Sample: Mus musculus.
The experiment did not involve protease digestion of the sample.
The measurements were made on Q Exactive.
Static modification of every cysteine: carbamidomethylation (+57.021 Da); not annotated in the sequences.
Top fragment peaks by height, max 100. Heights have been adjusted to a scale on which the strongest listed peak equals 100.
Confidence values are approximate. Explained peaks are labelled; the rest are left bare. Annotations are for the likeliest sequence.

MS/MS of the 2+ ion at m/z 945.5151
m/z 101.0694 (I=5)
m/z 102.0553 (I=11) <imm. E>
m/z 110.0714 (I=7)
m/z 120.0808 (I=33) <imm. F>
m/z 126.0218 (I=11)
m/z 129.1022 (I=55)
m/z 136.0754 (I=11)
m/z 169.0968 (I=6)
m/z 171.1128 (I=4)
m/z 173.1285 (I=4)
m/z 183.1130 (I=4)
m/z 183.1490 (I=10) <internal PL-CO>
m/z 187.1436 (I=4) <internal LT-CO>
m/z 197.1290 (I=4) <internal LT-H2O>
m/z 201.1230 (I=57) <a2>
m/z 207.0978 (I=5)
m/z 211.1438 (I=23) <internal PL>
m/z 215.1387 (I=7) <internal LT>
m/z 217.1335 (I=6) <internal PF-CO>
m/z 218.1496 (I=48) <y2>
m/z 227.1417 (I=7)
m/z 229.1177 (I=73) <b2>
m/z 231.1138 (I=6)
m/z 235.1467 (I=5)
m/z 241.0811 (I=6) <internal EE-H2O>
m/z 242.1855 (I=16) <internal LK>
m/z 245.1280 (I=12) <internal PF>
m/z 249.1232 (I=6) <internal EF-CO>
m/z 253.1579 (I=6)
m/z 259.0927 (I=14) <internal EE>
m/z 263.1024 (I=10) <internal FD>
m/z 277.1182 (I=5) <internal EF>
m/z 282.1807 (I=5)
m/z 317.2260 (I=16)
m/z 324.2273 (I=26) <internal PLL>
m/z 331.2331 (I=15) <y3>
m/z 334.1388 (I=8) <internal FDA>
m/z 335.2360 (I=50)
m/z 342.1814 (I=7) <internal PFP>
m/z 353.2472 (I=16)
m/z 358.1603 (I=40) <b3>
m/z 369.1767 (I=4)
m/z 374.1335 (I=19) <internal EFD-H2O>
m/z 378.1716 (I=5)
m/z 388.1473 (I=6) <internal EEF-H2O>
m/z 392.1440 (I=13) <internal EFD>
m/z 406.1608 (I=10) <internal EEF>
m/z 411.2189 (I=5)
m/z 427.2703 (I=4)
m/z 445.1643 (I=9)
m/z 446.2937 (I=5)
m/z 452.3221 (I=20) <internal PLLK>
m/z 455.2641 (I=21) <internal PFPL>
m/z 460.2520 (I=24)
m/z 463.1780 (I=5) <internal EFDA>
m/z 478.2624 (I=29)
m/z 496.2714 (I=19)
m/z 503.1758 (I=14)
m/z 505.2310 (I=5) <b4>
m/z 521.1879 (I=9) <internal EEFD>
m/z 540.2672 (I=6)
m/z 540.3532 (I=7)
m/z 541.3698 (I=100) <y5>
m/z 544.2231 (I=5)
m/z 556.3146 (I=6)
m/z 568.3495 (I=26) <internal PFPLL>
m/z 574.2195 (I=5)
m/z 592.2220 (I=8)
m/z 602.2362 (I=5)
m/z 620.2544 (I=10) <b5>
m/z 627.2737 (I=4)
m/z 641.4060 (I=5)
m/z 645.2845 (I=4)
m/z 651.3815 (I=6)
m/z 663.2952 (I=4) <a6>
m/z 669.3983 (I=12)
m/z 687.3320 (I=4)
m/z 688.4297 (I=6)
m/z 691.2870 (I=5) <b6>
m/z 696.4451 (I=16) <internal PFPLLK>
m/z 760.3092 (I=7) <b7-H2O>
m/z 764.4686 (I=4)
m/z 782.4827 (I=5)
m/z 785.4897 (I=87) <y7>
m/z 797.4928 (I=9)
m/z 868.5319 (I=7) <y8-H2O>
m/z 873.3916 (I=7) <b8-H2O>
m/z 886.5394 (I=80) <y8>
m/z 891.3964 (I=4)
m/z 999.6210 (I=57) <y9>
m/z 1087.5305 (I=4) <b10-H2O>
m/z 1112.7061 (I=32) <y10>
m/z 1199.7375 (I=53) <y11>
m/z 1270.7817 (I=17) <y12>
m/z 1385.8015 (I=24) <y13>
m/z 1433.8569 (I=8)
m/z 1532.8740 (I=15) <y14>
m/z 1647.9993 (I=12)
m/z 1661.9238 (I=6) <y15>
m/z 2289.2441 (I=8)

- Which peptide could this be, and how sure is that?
  VEEFDASLLTPFPLLKA
P(correct): 0.99

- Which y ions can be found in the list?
  y2, y3, y5, y7, y8, y9, y10, y11, y12, y13, y14 and y15.

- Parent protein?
  Glutathione S-transferase A1 (Gsta1, P13745), residues 167 to 183 (shared; other genes: 2).

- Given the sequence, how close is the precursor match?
  Taking 945.5166 as the calculated m/z, the error equals -1.6 ppm.

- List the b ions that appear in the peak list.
  b2, b3, b4, b5 and b6.